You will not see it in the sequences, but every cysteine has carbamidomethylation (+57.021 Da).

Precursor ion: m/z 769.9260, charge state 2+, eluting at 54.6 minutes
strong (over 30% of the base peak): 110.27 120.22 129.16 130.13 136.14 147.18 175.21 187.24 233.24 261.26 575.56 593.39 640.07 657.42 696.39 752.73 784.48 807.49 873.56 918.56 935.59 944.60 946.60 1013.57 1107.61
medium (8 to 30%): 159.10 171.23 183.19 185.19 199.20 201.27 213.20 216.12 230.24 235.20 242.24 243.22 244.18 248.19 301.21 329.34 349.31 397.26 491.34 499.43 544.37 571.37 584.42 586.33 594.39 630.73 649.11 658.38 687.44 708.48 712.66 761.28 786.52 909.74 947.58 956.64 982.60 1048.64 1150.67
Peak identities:
147.18,y1+ +K
248.19,y2+ +T
349.31,y3+ +T
593.39,y5+ +PF
708.48,y6+ +D
807.49,y7+ +V
935.59,y8+ +K
1048.64,y9+ +L
575.56,y10++ +T
640.07,y11++ +E
696.39,y12++ +L
261.26,b2+ +FL
491.34,b4+ +ET
946.60,b8+
129.16,y1-H2O+
230.24,y2-H2O+
586.33,b5-H2O+
233.24,a2+
761.28,p-H2O++
594.39,y5+ isotope
947.58,b8+ isotope
Sequence: FLETLKVDPFTTK (0.99)
Mass error: -1.1 ppm
Explained intensity: 38%
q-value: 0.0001
Protein match: Serine hydroxymethyltransferase (A0A913XLG8)
Stretches of unproven order: P9-F10

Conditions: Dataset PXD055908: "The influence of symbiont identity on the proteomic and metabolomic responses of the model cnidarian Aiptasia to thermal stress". Source species: Exaiptasia diaphana. Experimental condition: material: host tissue fraction (symbionts removed). Protease used: trypsin. Fragmentation: HCD; instrument: Orbitrap Fusion Lumos. Fragment tolerance: 0.5 m/z.